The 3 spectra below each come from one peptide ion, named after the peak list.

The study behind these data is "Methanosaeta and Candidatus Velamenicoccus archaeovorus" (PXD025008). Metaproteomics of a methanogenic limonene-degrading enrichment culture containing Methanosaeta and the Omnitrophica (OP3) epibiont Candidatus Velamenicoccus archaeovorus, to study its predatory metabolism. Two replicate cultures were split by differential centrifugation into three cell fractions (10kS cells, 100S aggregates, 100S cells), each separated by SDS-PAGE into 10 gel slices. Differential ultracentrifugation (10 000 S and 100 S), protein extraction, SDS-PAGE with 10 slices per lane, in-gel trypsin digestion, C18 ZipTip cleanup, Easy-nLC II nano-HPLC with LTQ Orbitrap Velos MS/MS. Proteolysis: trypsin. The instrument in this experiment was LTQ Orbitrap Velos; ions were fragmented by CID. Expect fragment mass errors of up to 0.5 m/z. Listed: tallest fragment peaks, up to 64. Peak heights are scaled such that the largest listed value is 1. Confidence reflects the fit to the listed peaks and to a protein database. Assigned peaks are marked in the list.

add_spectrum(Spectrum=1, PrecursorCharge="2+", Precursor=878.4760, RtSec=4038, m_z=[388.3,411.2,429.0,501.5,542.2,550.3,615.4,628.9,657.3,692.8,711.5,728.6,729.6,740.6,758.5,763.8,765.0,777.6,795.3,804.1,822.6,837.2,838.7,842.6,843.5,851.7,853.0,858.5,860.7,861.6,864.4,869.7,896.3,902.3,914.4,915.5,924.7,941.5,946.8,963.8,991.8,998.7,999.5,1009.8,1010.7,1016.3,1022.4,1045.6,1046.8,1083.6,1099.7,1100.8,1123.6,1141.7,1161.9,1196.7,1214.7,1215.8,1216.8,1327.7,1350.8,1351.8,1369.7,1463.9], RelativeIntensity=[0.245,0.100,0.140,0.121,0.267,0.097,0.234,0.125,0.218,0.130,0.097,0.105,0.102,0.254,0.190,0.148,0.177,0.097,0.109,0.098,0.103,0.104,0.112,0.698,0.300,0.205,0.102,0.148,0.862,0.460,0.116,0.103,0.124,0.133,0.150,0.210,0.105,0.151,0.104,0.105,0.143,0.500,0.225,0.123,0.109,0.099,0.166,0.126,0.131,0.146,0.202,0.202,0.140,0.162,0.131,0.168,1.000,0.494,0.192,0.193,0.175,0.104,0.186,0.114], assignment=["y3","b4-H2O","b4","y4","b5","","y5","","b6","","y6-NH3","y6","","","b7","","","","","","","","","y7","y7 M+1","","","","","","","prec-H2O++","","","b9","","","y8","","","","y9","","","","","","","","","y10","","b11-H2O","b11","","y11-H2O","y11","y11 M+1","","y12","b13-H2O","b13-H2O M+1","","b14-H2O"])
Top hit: EADLIDTGVNLNILQK
Match confidence: 99%
Error: -2.3 ppm; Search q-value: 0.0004; Stretches of unproven order: E1-L4, L14-K16

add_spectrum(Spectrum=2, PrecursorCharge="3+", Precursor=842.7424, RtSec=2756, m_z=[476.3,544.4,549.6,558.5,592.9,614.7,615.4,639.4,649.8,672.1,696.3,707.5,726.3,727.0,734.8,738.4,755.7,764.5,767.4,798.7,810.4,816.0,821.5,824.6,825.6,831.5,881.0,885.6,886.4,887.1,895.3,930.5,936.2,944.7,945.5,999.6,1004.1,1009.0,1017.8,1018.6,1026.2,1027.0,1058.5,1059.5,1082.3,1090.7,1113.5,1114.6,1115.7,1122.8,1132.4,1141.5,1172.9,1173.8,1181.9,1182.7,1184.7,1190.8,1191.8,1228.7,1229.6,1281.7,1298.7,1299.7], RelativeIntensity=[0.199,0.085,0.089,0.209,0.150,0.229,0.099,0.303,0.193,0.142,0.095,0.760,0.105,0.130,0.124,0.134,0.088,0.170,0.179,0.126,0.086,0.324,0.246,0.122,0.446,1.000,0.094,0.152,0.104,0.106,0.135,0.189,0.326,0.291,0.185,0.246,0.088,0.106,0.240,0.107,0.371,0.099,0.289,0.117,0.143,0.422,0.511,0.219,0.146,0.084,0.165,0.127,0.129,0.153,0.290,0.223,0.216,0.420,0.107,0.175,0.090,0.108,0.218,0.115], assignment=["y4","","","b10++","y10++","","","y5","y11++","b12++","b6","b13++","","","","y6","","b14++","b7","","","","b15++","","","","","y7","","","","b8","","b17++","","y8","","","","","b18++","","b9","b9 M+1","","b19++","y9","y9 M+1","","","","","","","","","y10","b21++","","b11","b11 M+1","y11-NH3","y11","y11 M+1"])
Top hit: HQLLGM[Oxidation]AYQGLNANNM[Oxidation]VYETVK
Match confidence: 99%
Error: +0.4 ppm; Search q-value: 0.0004; Stretches of unproven order: H1-M6, T20-V21

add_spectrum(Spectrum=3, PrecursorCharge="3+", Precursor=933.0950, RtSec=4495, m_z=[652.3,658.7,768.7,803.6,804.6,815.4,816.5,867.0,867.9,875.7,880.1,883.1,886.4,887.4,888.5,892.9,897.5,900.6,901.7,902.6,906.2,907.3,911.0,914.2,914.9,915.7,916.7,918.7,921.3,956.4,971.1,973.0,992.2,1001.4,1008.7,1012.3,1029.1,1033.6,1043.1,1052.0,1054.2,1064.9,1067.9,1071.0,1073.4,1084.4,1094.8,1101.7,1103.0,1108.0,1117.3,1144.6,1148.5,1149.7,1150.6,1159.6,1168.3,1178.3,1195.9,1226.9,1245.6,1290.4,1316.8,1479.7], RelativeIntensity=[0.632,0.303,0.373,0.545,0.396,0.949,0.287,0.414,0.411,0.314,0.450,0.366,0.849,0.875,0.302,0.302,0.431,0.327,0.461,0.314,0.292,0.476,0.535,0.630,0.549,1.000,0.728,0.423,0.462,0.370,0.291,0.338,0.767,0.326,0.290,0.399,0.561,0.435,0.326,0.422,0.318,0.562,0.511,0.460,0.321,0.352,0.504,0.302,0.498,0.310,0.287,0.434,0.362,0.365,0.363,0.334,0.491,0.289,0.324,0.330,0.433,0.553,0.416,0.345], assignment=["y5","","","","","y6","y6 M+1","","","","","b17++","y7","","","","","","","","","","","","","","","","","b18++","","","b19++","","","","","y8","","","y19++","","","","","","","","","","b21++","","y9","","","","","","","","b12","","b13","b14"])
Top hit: ESIVM[Oxidation]DPTTAALAYGLDFAYSNM[Oxidation]ER
Match confidence: 90%
Error: +0.3 ppm; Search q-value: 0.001; Stretches of unproven order: E1-D6, P7-L12, G15-L16, N22-R25